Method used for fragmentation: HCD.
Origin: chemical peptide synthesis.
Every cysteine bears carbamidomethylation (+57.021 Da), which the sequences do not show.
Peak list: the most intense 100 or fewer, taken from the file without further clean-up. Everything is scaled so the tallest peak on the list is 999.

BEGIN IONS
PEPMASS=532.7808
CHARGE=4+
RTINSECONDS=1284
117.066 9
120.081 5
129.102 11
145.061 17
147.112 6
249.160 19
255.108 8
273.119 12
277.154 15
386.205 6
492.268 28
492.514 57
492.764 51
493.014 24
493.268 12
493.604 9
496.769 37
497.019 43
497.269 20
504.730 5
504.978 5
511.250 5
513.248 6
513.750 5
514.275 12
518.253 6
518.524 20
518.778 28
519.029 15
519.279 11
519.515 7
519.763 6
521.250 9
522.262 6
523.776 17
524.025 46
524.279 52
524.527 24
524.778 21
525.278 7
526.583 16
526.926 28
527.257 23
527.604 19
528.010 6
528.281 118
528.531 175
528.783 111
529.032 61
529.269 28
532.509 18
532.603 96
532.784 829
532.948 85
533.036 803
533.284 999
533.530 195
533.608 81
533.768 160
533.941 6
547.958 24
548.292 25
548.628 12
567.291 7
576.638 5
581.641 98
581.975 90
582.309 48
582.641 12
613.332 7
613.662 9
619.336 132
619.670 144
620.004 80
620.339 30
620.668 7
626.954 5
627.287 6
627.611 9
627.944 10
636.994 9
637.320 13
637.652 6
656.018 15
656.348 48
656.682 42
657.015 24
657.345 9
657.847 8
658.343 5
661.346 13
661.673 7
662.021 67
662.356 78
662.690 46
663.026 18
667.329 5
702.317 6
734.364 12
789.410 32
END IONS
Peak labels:
147.112	y1
547.958	y13^3
581.641	y14^3
619.336	y15^3
662.021	y16^3
496.769	y16^4
518.524	y17^4
145.061	b2
273.119	b3
386.205	b4
661.346	b17^3
129.102	y1-18
255.108	b3-18
117.066	a2
528.281	prec-18^4
528.531	prec-17^4
532.784	prec^4
497.019	y16^4+i
497.269	y16^4+2i
518.778	y17^4+i
519.029	y17^4+2i
519.279	y17^4+3i
528.783	prec-17^4+i
529.032	prec-17^4+2i
533.036	prec^4+i
533.284	prec^4+2i
548.292	y13^3+i
548.628	y13^3+2i
581.975	y14^3+i
582.309	y14^3+2i
582.641	y14^3+3i
619.670	y15^3+i
620.004	y15^3+2i
620.339	y15^3+3i
662.356	y16^3+i
662.690	y16^3+2i
663.026	y16^3+3i
Leading candidate: GSQLTYHLRVHSGERPYK
Estimated probability: 80%
Other possibilities: -
Observed mass: 2127.094 Da